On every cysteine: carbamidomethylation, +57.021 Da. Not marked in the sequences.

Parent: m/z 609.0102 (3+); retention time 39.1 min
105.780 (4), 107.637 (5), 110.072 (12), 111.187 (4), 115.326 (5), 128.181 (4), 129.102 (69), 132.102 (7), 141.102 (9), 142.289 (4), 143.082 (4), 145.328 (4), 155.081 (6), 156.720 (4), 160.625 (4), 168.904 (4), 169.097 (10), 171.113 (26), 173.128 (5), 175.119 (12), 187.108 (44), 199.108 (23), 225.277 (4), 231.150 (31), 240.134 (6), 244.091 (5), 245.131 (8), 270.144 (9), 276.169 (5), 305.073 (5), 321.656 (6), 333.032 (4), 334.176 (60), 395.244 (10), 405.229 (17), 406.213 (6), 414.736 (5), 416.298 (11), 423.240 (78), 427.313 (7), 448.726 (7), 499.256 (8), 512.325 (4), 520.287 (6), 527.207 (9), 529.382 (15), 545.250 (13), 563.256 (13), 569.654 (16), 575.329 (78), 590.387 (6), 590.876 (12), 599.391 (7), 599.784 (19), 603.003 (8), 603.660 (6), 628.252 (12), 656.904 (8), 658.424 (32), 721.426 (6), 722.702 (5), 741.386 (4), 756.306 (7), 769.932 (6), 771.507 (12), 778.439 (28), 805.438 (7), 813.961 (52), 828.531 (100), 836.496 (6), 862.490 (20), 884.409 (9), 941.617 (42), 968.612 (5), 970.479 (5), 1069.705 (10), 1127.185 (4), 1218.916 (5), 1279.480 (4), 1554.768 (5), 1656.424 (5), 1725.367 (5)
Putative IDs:
  TPANEDQKIGIEIIKR (confidence 99%)
PTMs: none; Mass error: -1.0 ppm; Matched intensity: 51%; Cleavages seen: 14 of 15; Neutral mass: 1824.009 Da
Annotation: {"internal PA-CO": 141.102, "internal PA": 169.097, "a2": 171.113, "y1": 175.119, "b2": 199.108, "internal NE": 244.091, "b3": 270.144, "y3": 416.298, "b9 2+": 499.256, "internal PANED": 527.207, "y4": 529.382, "y15 3+": 575.329, "y10-H2O 2+": 590.387, "y10-NH3 2+": 590.876, "y10 2+": 599.391, "parent-H2O 3+": 603.003, "b6": 628.252, "y11 2+": 656.904, "y5": 658.424, "y12 2+": 721.426, "b7": 756.306, "y13-NH3 2+": 769.932, "y6": 771.507, "y13 2+": 778.439, "y14-NH3 2+": 805.438, "y14 2+": 813.961, "y7": 828.531, "y15 2+": 862.490, "b8": 884.409, "y8": 941.617, "y9": 1069.705}

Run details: The sample comes from Homo sapiens. Ion dissociation was performed by HCD.